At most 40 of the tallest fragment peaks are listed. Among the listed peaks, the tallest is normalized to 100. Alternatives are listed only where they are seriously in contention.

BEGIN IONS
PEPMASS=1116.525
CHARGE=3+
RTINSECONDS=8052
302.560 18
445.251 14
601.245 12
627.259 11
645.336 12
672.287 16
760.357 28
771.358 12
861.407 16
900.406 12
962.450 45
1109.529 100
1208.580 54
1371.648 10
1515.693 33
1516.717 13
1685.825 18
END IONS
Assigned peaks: [(445.251, "y4"), (601.245, "b6"), (645.336, "y6"), (672.287, "b7"), (760.357, "y7"), (771.358, "b8"), (861.407, "y8"), (900.406, "b9"), (962.450, "y9"), (1109.529, "y10"), (1208.580, "y11"), (1371.648, "y12"), (1515.693, "b15"), (1685.825, "y16")]
Top candidate: VADEDAAVELANDTTFGLGSYVFTTDAEQAAR - 90%
Modifications: none
Formula: C144H219N37O55
Monoisotopic mass: 3346.5477 Da
Explained intensity: 90%
Bonds covered: 14 of 31
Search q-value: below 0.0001
Order not shown by the fragments: V1-A6, L10-T15, G17-S20, A27-E28, Q29-R32

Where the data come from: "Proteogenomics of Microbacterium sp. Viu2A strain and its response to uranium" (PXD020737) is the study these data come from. The specimen is from Microbacterium sp. Sample details: strain: Viu2A. Protein digestion was performed with trypsin. Instrument of acquisition: Q Exactive HF.